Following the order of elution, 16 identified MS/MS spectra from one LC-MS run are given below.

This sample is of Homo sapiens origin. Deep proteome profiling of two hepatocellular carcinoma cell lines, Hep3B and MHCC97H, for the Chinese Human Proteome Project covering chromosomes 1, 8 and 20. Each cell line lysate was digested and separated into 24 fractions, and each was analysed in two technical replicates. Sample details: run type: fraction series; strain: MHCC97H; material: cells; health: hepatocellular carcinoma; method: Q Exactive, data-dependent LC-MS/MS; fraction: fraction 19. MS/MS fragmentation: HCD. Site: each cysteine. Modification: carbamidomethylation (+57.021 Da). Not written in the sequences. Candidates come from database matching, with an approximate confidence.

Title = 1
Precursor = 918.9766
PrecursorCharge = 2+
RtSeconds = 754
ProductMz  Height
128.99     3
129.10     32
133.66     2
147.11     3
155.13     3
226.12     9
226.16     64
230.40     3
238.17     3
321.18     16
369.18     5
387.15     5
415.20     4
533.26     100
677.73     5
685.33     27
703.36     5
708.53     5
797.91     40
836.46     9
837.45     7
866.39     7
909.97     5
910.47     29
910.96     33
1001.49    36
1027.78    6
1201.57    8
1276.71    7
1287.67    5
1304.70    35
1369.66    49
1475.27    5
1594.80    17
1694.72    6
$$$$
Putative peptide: NKPKPAAEPSNGIPDSSK (0.90)
Annotation: 533.26 (y5), 226.16 (internal KP), 1369.66 (y14), 797.91 (y16^2), 1001.49 (y10), 1304.70 (b13), 129.10 (y1-18), 910.47 (p-17^2), 685.33 (y14^2), 1594.80 (y16), 321.18 (y3), 226.12 (b2-17), 836.46 (b8), 1201.57 (y12), 1276.71 (a13), 387.15 (internal PDSS), 703.36 (y7), 1287.67 (b13-17), 909.97 (p-18^2), 369.18 (internal PAAE), 147.11 (y1)

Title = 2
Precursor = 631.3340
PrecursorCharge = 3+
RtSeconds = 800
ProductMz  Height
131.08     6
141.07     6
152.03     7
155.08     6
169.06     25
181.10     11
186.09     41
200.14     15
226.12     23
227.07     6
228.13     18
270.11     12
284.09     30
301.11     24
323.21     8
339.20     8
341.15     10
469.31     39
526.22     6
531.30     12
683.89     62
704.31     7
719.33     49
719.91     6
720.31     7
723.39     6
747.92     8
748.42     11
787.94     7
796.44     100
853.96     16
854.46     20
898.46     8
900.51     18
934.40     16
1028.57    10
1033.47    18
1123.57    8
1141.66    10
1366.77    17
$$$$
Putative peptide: GQDPGAPQLQSESKPPKK (0.90)
Annotation: 796.44 (y15^2), 683.89 (y12^2), 186.09 (b2), 469.31 (y4), 284.09 (b3-17), 169.06 (b2-17), 301.11 (b3), 226.12 (internal PQ), 854.46 (y16^2+i), 900.51 (y8), 1366.77 (y12), 853.96 (y16^2), 270.11 (internal DPG), 531.30 (y15^3), 748.42 (y14^2+i), 341.15 (internal QDP), 1141.66 (y10), 1028.57 (y9), 747.92 (y14^2), 339.20 (internal PQL), 323.21 (internal KPP), 787.94 (y15-17^2), 155.08 (internal PG), 526.22 (b6)

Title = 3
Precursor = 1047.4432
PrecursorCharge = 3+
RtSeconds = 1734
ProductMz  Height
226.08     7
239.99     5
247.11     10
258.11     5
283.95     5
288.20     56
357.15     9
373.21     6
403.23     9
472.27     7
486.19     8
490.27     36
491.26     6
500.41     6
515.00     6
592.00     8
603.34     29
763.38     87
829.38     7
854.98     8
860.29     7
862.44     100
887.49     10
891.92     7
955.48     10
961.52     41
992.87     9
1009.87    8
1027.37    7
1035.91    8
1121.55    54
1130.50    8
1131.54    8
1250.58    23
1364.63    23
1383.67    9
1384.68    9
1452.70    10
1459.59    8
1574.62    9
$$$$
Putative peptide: NNQETKPSDDENSDNSNECVVCLSDLR with an M+1 precursor (0.85)
Annotation: 862.44 (y7), 763.38 (y6), 288.20 (y2), 1121.55 (y9), 961.52 (y8), 490.27 (y4), 603.34 (y5), 1250.58 (y10), 1364.63 (y11), 403.23 (y3), 1574.62 (b14), 357.15 (b3), 1459.59 (b13), 486.19 (b4), 258.11 (internal QE)

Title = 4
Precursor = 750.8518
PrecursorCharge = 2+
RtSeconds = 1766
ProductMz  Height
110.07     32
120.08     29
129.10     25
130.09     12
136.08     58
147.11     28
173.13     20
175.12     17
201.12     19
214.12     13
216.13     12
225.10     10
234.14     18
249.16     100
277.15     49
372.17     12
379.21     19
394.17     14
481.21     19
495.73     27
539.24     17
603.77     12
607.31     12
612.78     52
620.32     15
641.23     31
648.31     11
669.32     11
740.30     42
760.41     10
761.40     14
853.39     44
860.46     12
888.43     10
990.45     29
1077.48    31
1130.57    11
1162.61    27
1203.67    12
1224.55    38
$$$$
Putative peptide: YIFSHLVCSCSK (0.99)
Annotation: 249.16 (a2), 136.08 (immonium Y), 612.78 (y10^2), 277.15 (b2), 853.39 (y7), 740.30 (y6), 1224.55 (y10), 110.07 (immonium H), 641.23 (y5), 1077.48 (y9), 120.08 (immonium F), 990.45 (y8), 147.11 (y1), 495.73 (y8^2), 129.10 (y1-18), 481.21 (y4), 234.14 (y2), 539.24 (y9^2), 620.32 (a5), 761.40 (b6), 394.17 (y3), 603.77 (y10-18^2), 216.13 (y2-18), 130.09 (y1-17), 860.46 (b7), 372.17 (internal FSH), 669.32 (y11^2), 648.31 (b5), 225.10 (internal SH)

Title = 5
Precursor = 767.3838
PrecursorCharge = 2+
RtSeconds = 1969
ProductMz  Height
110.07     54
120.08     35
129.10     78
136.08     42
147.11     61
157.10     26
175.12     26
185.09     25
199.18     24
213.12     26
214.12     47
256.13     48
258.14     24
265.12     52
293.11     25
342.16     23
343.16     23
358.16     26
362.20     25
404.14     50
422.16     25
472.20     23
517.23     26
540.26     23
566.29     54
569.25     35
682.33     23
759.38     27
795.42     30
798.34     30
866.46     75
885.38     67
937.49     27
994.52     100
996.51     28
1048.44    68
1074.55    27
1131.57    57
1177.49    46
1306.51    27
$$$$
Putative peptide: SPAFHQALLSFCR (0.99)
Annotation: 994.52 (y8), 866.46 (y7), 1131.57 (y9), 566.29 (y9^2), 110.07 (immonium H), 256.13 (b3), 120.08 (immonium F), 569.25 (y4), 795.42 (y6), 175.12 (y1), 157.10 (a2), 185.09 (b2), 540.26 (b5), 682.33 (y5)

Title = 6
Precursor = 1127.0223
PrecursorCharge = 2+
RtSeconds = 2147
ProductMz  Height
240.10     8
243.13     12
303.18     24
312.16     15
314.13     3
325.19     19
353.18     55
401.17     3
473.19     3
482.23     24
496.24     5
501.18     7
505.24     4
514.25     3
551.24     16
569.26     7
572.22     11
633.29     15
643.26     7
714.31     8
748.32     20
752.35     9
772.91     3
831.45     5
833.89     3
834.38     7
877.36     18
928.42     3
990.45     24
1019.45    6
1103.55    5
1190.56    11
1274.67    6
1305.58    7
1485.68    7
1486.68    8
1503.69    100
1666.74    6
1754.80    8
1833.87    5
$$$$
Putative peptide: QQIESYPTDSILEDQSDQR with an M+1 precursor (0.90)
Annotation: 1503.69 (y13), 353.18 (b3-17), 990.45 (y8), 303.18 (y2), 482.23 (b4-17), 748.32 (y6), 877.36 (y7), 633.29 (y5), 243.13 (internal IE), 1190.56 (y10), 752.35 (y13^2), 1486.68 (b13-18), 240.10 (b2-17), 1305.58 (y11), 1485.68 (y13-18), 834.38 (y14^2+i), 569.26 (b5-17), 1666.74 (y14), 1103.55 (y9), 505.24 (y4), 833.89 (y14^2), 514.25 (internal PTDSI), 401.17 (internal PTDS), 314.13 (internal PTD)

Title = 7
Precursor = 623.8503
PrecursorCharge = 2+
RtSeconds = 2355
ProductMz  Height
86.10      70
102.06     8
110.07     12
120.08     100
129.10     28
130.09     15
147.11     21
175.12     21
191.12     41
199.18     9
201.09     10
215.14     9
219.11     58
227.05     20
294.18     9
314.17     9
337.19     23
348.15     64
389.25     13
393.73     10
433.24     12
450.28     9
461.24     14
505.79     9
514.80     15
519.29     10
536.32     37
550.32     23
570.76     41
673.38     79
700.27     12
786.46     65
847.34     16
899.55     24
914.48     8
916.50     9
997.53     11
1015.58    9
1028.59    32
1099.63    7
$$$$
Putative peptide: FAEILHFTLR (0.99)
Annotation: 120.08 (immonium F), 673.38 (y5), 86.10 (immonium L/I), 786.46 (y6), 348.15 (b3), 219.11 (b2), 191.12 (a2), 536.32 (y4), 1028.59 (y8), 899.55 (y7), 550.32 (y9^2), 337.19 (y5^2), 175.12 (y1), 514.80 (y8^2), 461.24 (b4), 389.25 (y3), 433.24 (a4), 110.07 (immonium H), 393.73 (y6^2), 201.09 (internal AE), 519.29 (y4-17), 314.17 (internal AEI), 450.28 (y7^2), 505.79 (y8-18^2), 215.14 (internal TL), 102.06 (immonium E), 1099.63 (y9)

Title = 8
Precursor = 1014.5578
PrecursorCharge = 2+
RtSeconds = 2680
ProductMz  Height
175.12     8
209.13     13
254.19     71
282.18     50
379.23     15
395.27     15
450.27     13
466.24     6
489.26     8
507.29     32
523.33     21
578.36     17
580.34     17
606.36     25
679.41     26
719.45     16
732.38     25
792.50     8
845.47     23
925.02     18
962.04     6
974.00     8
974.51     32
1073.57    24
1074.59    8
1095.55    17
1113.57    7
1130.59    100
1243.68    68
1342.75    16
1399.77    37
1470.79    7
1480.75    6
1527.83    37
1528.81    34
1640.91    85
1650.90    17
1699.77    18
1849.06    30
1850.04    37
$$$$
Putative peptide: (+42.01)-M(+15.99)VVIGAGVIGVELGSVWQR (0.90)
Annotation: 1130.59 (y10), 1640.91 (y16), 1243.68 (y11), 1399.77 (y13), 1527.83 (y15), 974.51 (y8), 732.38 (y6), 1073.57 (y9), 845.47 (y7), 1342.75 (y12), 489.26 (y3), 175.12 (y1), 1113.57 (y10-17), 1470.79 (y14)

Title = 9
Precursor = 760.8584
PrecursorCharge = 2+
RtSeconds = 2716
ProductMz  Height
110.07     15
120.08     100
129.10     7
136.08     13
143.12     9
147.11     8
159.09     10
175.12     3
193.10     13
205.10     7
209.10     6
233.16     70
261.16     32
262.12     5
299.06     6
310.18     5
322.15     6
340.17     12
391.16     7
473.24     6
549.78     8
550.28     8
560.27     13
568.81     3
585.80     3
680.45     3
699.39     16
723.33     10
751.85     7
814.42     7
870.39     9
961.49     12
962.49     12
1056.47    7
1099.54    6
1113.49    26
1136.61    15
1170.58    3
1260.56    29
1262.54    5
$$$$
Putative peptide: FLFGGEFYSYYK (0.99)
Annotation: 120.08 (immonium F), 233.16 (a2), 261.16 (b2), 1260.56 (y10), 1113.49 (y9), 560.27 (y4), 136.08 (immonium Y), 723.33 (y5), 870.39 (y6), 147.11 (y1), 129.10 (y1-18), 205.10 (internal FG), 751.85 (p-18^2), 1056.47 (y8), 391.16 (internal FGGE), 473.24 (y3), 310.18 (y2), 262.12 (internal FGG)

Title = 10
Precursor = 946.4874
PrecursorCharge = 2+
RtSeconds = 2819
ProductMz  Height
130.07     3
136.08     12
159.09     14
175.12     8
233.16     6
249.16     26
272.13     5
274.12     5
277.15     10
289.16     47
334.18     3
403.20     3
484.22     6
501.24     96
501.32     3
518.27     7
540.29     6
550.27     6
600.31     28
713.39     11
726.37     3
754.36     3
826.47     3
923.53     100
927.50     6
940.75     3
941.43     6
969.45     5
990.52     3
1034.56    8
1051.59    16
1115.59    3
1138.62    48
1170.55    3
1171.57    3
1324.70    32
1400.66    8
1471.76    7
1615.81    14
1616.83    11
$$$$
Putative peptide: YIGSFWSQPLLVPDNR (0.99)
Annotation: 923.53 (y8), 501.24 (y4), 1138.62 (y10), 289.16 (y2), 1324.70 (y11), 600.31 (y5), 249.16 (a2), 1051.59 (y9), 159.09 (immonium W), 136.08 (immonium Y), 713.39 (y6), 277.15 (b2), 175.12 (y1), 1034.56 (y9-17), 1471.76 (y12), 484.22 (y4-17), 550.27 (b5-18), 969.45 (b8), 274.12 (internal WS), 272.13 (y2-17), 726.37 (a6), 403.20 (b4-18), 334.18 (b3), 754.36 (b6)

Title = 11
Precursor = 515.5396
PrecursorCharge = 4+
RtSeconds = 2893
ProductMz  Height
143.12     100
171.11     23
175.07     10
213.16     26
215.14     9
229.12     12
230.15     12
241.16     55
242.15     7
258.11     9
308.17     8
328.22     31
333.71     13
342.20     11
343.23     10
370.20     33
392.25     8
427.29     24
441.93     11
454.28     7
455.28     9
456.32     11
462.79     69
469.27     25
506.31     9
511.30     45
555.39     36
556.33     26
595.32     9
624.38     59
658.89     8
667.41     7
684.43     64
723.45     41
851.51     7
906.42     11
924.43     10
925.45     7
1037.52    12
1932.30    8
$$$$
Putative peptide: GLSDEQIHTILQVLGHVAK with an M+1 precursor (0.90)
Annotation: 143.12 (a2), 624.38 (y6), 511.30 (y5), 723.45 (y7), 328.22 (internal TIL), 171.11 (b2), 230.15 (a3), 595.32 (b11-18^2), 308.17 (internal LGH), 454.28 (y4), 851.51 (y8)

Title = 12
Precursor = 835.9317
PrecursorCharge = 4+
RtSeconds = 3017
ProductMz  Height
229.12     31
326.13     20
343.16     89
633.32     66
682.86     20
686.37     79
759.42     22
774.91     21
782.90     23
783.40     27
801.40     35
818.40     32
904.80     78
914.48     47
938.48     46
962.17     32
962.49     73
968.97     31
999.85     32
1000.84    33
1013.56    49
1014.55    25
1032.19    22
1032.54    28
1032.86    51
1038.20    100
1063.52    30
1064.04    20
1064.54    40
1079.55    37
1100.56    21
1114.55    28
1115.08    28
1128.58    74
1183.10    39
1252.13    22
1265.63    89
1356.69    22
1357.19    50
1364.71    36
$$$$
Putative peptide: NIDLATPLHHTWTYQALVHDVLDFHLNR with an M+1 precursor (0.90)
Annotation: 1038.20 (y26^3), 343.16 (b3), 1265.63 (y10), 686.37 (y5), 904.80 (y22^3), 1128.58 (y9), 962.49 (y16-17^2), 633.32 (y10^2), 1357.19 (y22^2+i), 1013.56 (y8), 914.48 (y7), 938.48 (y23^3), 1064.54 (y17^2+i), 1183.10 (y19^2), 1364.71 (y11), 801.40 (y6), 962.17 (y24^3), 999.85 (y25^3), 229.12 (internal ID), 1114.55 (y18^2), 1356.69 (y22^2), 774.91 (y13^2), 326.13 (b3-17), 682.86 (y11^2), 1064.04 (y17^2)

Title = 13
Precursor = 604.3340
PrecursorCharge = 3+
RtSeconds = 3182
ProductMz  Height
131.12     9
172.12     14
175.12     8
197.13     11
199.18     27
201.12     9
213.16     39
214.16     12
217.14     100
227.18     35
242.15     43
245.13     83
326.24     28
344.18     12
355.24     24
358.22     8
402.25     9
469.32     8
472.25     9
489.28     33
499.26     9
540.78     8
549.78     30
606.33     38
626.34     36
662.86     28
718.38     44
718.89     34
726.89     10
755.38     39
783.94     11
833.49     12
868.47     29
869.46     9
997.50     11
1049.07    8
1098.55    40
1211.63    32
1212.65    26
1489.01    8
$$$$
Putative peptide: MLIQILTELEHSGIGR with an M+1 precursor (0.90)
Annotation: 217.14 (a2), 245.13 (b2), 718.38 (y13-17^2), 242.15 (internal IQ), 1098.55 (y10), 755.38 (y7), 606.33 (y11^2), 626.34 (y6), 227.18 (internal LI), 489.28 (y5), 549.78 (y10^2), 868.47 (y8), 662.86 (y12^2), 199.18 (internal LI-28), 355.24 (internal LIQ), 344.18 (internal LTE), 214.16 (internal IQ-28), 997.50 (y9), 726.89 (y13^2), 402.25 (y4), 499.26 (y9^2), 472.25 (y5-17), 540.78 (y10-18^2), 175.12 (y1), 358.22 (b3)

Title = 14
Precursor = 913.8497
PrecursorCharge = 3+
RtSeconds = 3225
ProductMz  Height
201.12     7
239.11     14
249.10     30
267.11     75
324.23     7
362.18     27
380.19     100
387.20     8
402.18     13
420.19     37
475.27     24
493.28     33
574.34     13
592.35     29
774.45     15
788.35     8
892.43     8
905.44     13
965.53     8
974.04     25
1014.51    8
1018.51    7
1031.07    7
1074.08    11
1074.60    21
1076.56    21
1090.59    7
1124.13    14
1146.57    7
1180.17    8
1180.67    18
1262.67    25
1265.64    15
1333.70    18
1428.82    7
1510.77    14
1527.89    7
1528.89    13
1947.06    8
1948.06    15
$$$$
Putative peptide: EHLLVSIPLLINHLQAESIVVHTY with an M+1 precursor (0.90)
Annotation: 380.19 (b3), 267.11 (b2), 420.19 (y3), 493.28 (b4), 249.10 (b2-18), 592.35 (b5), 362.18 (b3-18), 974.04 (y17^2), 475.27 (b4-18), 1180.67 (y21^2+i), 1948.06 (y17+i), 774.45 (b7-18), 1510.77 (y13), 239.11 (a2), 402.18 (y3-18), 574.34 (b5-18), 1074.08 (y19^2), 1180.17 (y21^2), 1947.06 (y17), 965.53 (y17-17^2), 1018.51 (y9), 1146.57 (y10), 201.12 (internal SI), 324.23 (internal IPL)

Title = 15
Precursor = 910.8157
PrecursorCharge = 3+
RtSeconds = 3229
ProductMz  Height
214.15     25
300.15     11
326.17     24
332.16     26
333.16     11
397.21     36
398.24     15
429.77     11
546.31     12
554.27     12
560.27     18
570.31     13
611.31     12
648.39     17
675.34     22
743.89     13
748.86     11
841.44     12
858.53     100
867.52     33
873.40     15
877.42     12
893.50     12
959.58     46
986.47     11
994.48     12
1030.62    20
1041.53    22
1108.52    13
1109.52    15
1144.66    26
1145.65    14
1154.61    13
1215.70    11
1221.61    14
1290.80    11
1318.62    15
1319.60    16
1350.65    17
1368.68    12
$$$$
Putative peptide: QILDWHFANLEFANATPLSTLSLK with an M+1 precursor (0.90)
Annotation: 858.53 (y8), 959.58 (y9), 397.21 (b6^2), 1144.66 (y11), 214.15 (a2), 675.34 (b11-18^2), 1041.53 (b18^2), 1030.62 (y10), 1350.65 (b11-17), 648.39 (y6), 1109.52 (b9-17+i), 1221.61 (b10-17), 1108.52 (b9-17), 554.27 (b9-18^2), 611.31 (b10-17^2), 994.48 (b8-17), 877.42 (b15-17^2), 333.16 (internal FAN), 748.86 (b12-18^2), 429.77 (y8^2), 1215.70 (y12)

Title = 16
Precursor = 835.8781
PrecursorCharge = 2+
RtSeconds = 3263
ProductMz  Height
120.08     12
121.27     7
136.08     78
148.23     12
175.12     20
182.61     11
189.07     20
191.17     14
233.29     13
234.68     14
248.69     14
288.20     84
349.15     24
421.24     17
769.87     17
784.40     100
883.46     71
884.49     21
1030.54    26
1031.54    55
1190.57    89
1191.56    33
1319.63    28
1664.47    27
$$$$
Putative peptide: MGYQCFVSFFDLR with an M+1 precursor (0.90)
Annotation: 784.40 (y6), 1190.57 (y9), 288.20 (y2), 136.08 (immonium Y), 883.46 (y7), 1031.54 (y8+i), 1030.54 (y8), 349.15 (internal GYQ), 175.12 (y1), 189.07 (b2), 769.87 (y12^2), 120.08 (immonium F)